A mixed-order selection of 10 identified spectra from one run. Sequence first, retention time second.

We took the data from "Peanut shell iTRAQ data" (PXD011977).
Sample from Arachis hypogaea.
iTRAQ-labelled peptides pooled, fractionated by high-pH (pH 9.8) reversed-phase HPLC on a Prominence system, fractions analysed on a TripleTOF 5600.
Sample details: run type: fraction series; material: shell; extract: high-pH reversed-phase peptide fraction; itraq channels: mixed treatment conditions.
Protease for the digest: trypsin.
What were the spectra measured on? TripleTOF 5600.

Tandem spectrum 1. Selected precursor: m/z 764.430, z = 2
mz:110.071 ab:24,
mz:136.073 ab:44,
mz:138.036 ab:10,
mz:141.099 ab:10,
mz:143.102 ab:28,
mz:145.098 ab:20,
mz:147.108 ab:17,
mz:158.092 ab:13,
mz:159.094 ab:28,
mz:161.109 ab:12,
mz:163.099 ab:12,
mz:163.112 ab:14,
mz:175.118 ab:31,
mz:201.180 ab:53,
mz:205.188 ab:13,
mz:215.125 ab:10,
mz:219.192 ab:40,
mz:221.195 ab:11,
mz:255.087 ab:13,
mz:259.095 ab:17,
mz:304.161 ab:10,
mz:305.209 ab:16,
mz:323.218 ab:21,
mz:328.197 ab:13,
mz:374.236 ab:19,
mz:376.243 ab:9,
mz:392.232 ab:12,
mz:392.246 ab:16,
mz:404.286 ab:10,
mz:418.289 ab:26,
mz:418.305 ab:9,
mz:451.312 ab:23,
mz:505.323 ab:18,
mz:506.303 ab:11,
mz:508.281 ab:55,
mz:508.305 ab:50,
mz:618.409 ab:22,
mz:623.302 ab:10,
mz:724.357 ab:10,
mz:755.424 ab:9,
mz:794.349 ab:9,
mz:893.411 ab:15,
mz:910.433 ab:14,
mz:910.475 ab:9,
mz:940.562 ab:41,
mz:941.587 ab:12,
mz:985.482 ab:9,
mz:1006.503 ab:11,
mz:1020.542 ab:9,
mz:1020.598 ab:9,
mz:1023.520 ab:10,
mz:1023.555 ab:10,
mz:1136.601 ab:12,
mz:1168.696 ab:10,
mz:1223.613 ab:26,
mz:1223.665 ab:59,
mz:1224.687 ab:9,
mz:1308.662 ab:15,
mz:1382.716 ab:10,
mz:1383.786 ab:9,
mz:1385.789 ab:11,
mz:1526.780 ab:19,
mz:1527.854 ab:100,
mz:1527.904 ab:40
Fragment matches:
* 175.118 = y1 +R
* 508.281 = y4 +YGL
* 724.357 = y6 +TD
* 910.433 = y7 +W
* 1023.520 = y8 +L
* 1136.601 = y9 +L
* 392.246 = b1 +(+304.21)-S
* 505.323 = b2 +L
* 618.409 = b3 +L
* 158.092 = y1-NH3
* 328.197 = y3-NH3
* 893.411 = y7-NH3
* 755.424 = parent-H2O++
* 136.073 = imm. Y
* 305.209 = cleaved tag
ID: (+304.21)-SLLWTDYGLR
Reliability: near certain
Other possibilities: none found
Recorded at 38.9 min

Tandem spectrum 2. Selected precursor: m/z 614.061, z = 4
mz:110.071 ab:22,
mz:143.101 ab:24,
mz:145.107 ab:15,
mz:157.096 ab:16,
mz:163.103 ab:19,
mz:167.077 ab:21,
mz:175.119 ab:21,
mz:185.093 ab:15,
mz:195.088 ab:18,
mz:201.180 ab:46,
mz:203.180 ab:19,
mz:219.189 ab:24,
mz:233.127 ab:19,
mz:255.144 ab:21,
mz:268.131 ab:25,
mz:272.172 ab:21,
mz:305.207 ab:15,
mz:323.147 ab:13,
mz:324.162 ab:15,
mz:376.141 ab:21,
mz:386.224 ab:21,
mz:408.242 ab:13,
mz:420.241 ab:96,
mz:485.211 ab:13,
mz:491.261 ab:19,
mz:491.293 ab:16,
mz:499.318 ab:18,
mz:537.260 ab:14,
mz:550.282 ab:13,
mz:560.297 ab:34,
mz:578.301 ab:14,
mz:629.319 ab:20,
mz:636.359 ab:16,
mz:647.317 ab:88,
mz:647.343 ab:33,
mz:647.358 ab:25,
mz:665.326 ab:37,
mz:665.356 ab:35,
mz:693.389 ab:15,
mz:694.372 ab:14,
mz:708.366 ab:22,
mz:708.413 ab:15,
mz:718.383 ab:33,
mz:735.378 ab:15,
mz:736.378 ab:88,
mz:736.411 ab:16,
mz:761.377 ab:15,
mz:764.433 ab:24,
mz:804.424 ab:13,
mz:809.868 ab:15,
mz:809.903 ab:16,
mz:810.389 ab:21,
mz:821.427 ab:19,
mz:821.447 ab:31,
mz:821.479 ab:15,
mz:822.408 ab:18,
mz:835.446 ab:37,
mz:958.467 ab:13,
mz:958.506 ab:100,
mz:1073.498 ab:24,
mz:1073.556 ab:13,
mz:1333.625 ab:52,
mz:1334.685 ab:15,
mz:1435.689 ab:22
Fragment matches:
* 175.119 = y1 +R
* 272.172 = y2 +P
* 636.359 = y5 +HIN
* 693.389 = y6 +G
* 821.447 = y8 +GA
* 958.506 = y9 +H
* 537.260 = y10++ +D
* 1333.625 = y12 +PY
* 761.377 = y14++ +ST
* 809.903 = y15++ +P
* 420.241 = b1 +(+304.21)-D
* 578.301 = b3 +AS
* 736.378 = b5 +SA
* 835.446 = b6 +V
* 255.144 = y2-NH3
* 804.424 = y8-NH3
* 560.297 = b3-H2O
* 647.343 = b4-H2O
* 157.096 = PS-CO internal
* 185.093 = PS internal
* 195.088 = HG internal
* 323.147 = HGAG internal
* 110.071 = imm. H
ID: (+304.21)-DASSAVPSTPYDHGAGHINPR
Reliability: near certain
Other possibilities: none found
Recorded at 8.1 min

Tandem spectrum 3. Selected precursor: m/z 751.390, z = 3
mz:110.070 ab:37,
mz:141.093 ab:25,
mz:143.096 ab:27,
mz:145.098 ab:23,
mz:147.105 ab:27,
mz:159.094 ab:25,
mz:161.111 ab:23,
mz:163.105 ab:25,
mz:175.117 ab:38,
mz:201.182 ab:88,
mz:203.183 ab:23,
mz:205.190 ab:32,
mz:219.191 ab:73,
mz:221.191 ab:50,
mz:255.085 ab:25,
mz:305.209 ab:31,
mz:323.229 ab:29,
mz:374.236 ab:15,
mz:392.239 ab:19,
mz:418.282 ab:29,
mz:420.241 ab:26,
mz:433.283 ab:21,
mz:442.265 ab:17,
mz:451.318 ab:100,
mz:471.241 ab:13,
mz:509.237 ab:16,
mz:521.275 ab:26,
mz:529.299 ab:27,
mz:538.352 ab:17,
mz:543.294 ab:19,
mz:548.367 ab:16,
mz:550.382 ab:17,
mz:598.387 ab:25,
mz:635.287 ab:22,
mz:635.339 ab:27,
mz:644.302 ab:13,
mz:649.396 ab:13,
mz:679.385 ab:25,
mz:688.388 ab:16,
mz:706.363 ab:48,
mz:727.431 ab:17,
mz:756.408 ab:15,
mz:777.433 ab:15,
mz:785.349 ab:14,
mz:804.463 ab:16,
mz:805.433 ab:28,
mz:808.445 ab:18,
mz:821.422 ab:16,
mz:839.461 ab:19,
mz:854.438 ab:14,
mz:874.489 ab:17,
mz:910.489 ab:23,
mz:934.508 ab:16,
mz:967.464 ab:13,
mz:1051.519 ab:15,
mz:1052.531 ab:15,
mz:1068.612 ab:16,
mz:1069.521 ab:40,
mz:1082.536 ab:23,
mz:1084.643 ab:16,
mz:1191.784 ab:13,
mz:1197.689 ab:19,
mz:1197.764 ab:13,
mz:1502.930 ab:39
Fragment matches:
* 451.318 = y1 +K(+304.21)
* 598.387 = y2 +F
* 727.431 = y3 +E
* 874.489 = y4 +F
* 392.239 = b1 +(+304.21)-S
* 635.339 = b3 +EN
* 706.363 = b4 +A
* 805.433 = b5 +V
ID: (+304.21)-SENAVQANMEFEFK(+304.21)
Reliability: near certain
Other possibilities: none found
Recorded at 30.4 min

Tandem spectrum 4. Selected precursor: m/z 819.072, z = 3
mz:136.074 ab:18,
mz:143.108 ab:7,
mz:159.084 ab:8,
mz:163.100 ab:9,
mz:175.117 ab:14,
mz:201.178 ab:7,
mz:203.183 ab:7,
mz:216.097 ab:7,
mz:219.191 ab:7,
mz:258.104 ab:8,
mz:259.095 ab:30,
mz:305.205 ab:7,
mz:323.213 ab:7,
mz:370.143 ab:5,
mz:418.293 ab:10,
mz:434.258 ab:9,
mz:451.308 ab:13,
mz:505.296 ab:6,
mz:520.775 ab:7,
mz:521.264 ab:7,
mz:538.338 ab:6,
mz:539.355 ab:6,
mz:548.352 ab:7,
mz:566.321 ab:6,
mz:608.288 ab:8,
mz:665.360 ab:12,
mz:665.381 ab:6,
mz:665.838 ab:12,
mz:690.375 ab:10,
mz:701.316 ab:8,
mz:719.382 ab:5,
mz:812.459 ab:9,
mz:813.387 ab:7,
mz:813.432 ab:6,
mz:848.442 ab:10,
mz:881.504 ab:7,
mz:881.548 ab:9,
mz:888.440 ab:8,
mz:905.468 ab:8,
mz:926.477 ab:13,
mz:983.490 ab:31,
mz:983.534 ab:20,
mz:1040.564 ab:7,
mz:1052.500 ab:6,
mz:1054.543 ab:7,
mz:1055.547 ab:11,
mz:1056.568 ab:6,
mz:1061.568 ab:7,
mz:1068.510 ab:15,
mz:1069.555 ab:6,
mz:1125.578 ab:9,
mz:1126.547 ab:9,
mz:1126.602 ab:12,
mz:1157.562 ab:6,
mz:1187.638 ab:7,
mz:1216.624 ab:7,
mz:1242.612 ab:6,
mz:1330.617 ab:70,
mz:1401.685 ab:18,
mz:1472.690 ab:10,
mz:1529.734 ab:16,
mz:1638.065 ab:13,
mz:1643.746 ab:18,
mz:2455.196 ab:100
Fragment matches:
* 175.117 = y1 +R
* 665.360 = y5
* 926.477 = y7 +NF
* 983.490 = y8 +G
* 1054.543 = y9 +A
* 1125.578 = y10 +A
* 434.258 = b1 +(+304.21)-E
* 848.442 = b4 +REE
* 905.468 = b5 +G
* 1068.510 = b6 +Y
* 1330.617 = b8 +FD
* 1401.685 = b9 +A
* 1472.690 = b10 +A
* 1529.734 = b11 +G
* 1643.746 = b12 +N
* 888.440 = b5-NH3
* 813.387 = parent-NH3+++
* 2455.196 = parent
* 136.074 = imm. Y
ID: (+304.21)-EREEGYFDAAGNFVEYVR
Reliability: near certain
Other possibilities: none found
Recorded at 34.6 min

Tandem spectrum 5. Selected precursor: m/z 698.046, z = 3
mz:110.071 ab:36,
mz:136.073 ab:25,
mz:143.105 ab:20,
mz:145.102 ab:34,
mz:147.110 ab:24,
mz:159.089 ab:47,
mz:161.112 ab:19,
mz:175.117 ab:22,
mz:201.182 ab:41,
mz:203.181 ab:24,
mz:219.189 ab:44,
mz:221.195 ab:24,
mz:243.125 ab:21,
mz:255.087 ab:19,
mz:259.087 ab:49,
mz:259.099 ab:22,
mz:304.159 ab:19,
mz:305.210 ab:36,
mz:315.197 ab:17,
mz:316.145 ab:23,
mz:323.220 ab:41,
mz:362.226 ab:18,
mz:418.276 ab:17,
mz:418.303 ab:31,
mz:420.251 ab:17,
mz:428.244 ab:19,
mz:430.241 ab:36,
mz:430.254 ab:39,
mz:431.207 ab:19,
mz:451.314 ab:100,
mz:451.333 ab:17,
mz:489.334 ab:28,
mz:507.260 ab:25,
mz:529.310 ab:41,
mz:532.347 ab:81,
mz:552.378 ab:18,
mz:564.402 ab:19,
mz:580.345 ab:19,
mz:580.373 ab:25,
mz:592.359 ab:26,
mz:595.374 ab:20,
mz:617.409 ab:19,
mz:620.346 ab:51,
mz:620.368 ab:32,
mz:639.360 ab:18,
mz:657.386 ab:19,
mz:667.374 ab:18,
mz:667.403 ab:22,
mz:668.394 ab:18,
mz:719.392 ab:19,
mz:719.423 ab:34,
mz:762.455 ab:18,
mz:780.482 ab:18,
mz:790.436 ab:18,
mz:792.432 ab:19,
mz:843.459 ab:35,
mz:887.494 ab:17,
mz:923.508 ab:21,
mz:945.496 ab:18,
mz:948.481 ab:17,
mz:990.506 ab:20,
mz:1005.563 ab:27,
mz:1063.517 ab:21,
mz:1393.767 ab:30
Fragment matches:
* 175.117 = y1 +R
* 430.241 = y4 +PTG
* 529.310 = y5 +V
* 843.459 = y7 +WQ
* 990.506 = y8 +F
* 620.346 = b3 +(+304.21)-DSI
* 719.423 = b4 +V
* 1005.563 = b8
* 639.360 = y6-H2O
* 592.359 = a3
* 431.207 = PFW internal
* 159.089 = imm. W
* 305.210 = cleaved tag
ID: (+304.21)-DSIVATGGPFWQVPTGR
Reliability: near certain
Other possibilities: none found
Recorded at 38.5 min

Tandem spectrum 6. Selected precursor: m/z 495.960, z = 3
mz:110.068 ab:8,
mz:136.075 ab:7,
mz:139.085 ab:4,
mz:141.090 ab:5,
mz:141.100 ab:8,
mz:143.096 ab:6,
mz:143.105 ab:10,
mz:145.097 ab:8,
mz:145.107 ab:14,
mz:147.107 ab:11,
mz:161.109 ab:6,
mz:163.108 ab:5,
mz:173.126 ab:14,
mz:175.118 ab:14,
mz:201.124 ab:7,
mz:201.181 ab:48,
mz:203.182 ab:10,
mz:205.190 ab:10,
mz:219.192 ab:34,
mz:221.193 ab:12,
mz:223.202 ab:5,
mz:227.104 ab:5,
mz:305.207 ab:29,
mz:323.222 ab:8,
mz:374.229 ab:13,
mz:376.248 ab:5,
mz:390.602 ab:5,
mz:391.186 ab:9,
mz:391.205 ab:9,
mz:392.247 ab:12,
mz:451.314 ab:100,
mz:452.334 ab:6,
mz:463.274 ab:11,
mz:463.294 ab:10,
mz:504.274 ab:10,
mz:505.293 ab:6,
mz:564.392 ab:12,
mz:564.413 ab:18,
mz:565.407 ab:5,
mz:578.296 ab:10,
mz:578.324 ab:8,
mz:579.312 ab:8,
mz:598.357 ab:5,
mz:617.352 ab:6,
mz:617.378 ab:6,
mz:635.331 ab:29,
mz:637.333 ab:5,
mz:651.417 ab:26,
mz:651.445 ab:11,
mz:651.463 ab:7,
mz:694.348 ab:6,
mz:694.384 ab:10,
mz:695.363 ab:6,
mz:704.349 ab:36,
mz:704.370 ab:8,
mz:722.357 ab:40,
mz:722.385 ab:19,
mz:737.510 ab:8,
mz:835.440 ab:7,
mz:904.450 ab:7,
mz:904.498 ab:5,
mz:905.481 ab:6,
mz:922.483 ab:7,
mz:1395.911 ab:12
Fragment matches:
* 451.314 = y1 +K(+304.21)
* 564.392 = y2 +L
* 651.445 = y3 +S
* 392.247 = b1 +(+304.21)-S
* 463.274 = b2 +A
* 578.296 = b3 +D
* 635.331 = b4 +G
* 722.357 = b5 +S
* 835.440 = b6 +L
* 922.483 = b7 +S
* 704.349 = b5-H2O
* 904.450 = b7-H2O
ID: (+304.21)-SADGSLSLK(+304.21)
Reliability: near certain
Other possibilities: none found
Recorded at 9.9 min

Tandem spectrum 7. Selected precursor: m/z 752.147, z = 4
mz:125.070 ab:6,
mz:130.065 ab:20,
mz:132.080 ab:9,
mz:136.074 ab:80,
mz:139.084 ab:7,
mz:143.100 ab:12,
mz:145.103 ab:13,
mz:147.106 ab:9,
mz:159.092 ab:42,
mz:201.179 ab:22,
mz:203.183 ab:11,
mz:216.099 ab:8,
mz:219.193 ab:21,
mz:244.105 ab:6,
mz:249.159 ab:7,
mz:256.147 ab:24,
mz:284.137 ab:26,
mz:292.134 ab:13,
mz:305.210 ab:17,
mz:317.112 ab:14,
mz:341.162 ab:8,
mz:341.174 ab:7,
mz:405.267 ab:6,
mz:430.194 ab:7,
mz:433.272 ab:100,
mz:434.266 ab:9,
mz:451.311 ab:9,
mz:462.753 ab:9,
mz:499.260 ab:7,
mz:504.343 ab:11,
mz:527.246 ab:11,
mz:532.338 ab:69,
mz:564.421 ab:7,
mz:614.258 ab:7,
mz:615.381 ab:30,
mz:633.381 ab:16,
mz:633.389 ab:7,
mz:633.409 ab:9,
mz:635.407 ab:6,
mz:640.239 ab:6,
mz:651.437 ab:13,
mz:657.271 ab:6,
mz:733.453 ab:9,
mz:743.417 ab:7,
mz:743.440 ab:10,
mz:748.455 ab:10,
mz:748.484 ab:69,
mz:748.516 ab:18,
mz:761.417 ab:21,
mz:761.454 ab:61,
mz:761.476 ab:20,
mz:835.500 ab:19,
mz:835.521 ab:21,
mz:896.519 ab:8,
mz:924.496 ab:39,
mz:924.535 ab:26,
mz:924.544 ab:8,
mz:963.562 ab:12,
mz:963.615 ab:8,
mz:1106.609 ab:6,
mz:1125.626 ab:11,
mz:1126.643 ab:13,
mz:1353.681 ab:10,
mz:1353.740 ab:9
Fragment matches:
* 651.437 = y3 +SK(+304.21)L
* 748.484 = y4 +P
* 835.521 = y5 +S
* 963.562 = y6 +Q
* 1126.643 = y7 +Y
* 433.272 = b1 +(+304.21)-Q
* 532.338 = b2 +V
* 633.389 = b3 +T
* 761.454 = b4 +Q
* 924.496 = b5 +Y
* 1353.681 = b9
* 615.381 = b3-H2O
* 743.440 = b4-H2O
* 1106.609 = b7-H2O
* 504.343 = a2
* 733.453 = a4
* 896.519 = a5
* 216.099 = QS internal
* 317.112 = SND internal
* 341.162 = PWG internal
* 430.194 = ISND internal
* 136.074 = imm. Y
* 159.092 = imm. W
* 305.210 = cleaved tag
ID: (+304.21)-QVTQYISNDPWGWYQSPSK(+304.21)L
Reliability: near certain
Other possibilities: none found
Recorded at 48.2 min

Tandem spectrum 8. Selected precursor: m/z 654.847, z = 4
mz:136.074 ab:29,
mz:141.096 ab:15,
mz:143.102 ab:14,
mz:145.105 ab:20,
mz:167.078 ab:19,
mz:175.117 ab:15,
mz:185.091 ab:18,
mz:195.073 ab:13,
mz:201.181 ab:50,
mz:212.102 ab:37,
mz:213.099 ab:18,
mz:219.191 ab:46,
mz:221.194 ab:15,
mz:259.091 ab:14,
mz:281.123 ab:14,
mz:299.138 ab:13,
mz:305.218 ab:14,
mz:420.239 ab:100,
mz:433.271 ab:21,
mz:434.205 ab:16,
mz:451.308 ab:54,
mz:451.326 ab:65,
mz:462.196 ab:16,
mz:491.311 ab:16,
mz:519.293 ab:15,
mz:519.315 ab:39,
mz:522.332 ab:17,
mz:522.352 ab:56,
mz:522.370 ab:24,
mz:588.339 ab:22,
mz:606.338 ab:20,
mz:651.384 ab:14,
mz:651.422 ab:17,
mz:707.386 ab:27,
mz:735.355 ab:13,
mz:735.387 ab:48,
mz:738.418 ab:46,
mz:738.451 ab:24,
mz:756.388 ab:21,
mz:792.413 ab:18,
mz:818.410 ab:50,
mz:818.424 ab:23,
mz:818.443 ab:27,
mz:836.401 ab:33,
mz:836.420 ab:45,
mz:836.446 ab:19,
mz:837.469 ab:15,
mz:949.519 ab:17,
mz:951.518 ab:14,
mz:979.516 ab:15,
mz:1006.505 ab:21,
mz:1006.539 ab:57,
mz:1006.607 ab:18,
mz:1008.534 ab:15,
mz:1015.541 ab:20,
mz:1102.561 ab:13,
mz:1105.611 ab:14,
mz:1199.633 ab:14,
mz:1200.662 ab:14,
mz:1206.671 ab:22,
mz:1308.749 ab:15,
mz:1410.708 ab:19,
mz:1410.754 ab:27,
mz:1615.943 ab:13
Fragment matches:
* 451.326 = y1 +K(+304.21)
* 522.352 = y2 +A
* 738.418 = y4 +SE
* 1015.541 = y6 +NY
* 1102.561 = y7 +S
* 1199.633 = y8 +P
* 1410.708 = y10 +PN
* 756.388 = y11++ +T
* 420.239 = b1 +(+304.21)-D
* 519.315 = b2 +V
* 606.338 = b3 +S
* 735.387 = b4 +E
* 836.420 = b5 +T
* 949.519 = b6 +L
* 1006.539 = b7 +G
* 1105.611 = b8 +V
* 1206.671 = b9 +T
* 588.339 = b3-H2O
* 818.424 = b5-H2O
* 491.311 = a2
* 707.386 = a4
* 185.091 = PS internal
* 212.102 = PN internal
* 281.123 = NPS-H2O internal
* 299.138 = NPS internal
* 136.074 = imm. Y
ID: (+304.21)-DVSETLGVTPNPSNYSEAK(+304.21)
Reliability: near certain
Other possibilities: none found
Recorded at 22.4 min

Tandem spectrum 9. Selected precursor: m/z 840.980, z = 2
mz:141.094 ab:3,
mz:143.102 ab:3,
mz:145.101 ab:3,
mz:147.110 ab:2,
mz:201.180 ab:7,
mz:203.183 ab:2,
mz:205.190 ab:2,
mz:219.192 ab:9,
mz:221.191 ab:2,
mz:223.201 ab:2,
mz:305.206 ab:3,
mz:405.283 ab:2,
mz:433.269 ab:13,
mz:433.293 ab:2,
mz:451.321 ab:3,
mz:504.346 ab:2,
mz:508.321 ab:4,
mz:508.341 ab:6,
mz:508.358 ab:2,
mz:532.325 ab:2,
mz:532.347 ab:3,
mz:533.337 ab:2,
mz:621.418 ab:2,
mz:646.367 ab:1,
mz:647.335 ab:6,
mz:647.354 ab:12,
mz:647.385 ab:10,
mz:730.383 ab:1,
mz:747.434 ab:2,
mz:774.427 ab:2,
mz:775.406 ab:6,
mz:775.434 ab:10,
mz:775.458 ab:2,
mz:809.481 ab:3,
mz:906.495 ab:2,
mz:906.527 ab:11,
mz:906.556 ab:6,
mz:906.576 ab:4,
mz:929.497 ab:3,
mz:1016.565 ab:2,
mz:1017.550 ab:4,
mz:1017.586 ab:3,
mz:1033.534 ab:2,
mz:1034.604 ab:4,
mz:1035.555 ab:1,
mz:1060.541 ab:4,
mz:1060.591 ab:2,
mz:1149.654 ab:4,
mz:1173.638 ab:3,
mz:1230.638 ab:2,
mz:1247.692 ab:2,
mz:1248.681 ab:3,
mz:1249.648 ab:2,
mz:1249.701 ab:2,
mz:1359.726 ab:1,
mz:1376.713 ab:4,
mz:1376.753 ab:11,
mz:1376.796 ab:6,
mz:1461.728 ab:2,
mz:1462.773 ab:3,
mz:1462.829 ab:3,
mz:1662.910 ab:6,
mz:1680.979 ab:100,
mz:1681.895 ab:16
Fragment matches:
* 451.321 = y1 +K(+304.21)
* 508.341 = y2 +G
* 621.418 = y3 +I
* 809.481 = y5 +GM
* 906.527 = y6 +P
* 1034.604 = y7 +Q
* 1248.681 = y9 +VD
* 433.269 = b1 +(+304.21)-Q
* 532.347 = b2 +V
* 647.354 = b3 +D
* 775.434 = b4 +Q
* 929.497 = b6 +PG
* 1060.541 = b7 +M
* 1173.638 = b8 +I
* 1230.638 = b9 +G
* 1017.586 = y7-NH3
* 405.283 = a1
* 504.346 = a2
ID: (+304.21)-QVDQPGMIGK(+304.21)
Reliability: near certain
Other possibilities: none found
Recorded at 9.8 min

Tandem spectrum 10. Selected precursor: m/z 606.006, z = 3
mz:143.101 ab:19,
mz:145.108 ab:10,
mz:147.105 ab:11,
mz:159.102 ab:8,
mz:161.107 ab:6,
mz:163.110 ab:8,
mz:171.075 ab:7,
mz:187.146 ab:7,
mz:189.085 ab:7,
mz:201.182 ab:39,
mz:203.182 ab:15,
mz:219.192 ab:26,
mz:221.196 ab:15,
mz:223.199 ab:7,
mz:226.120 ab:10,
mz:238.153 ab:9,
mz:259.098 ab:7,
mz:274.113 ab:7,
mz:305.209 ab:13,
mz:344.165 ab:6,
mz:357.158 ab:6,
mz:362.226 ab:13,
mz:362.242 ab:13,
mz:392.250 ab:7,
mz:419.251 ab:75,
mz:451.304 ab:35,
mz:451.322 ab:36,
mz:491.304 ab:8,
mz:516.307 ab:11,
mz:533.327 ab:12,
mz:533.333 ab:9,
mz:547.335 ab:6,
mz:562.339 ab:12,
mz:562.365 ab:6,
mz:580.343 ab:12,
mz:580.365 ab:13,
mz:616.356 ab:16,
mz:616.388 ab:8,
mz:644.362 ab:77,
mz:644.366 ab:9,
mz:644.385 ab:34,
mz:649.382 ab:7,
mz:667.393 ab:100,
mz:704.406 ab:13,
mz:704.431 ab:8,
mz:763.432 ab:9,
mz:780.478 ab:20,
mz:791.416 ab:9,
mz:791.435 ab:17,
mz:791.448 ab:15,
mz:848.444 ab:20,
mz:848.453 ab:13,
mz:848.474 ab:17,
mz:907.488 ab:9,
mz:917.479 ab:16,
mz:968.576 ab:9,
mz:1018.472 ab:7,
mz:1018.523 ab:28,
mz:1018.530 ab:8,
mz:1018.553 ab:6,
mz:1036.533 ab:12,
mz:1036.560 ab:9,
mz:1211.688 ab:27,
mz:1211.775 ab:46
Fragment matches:
* 451.322 = y1 +K(+304.21)
* 580.365 = y2 +E
* 667.393 = y3 +S
* 780.478 = y4 +I
* 968.576 = y6 +ST
* 419.251 = b2 +(+304.21)-GG
* 516.307 = b3 +P
* 644.366 = b4 +Q
* 791.435 = b5 +F
* 848.453 = b6 +G
* 1036.533 = b8 +ST
* 562.339 = y2-H2O
* 649.382 = y3-H2O
* 917.479 = b7-H2O
* 1018.523 = b8-H2O
ID: (+304.21)-GGPQFGSTISEK(+304.21)
Reliability: near certain
Other possibilities: none found
Recorded at 13.0 min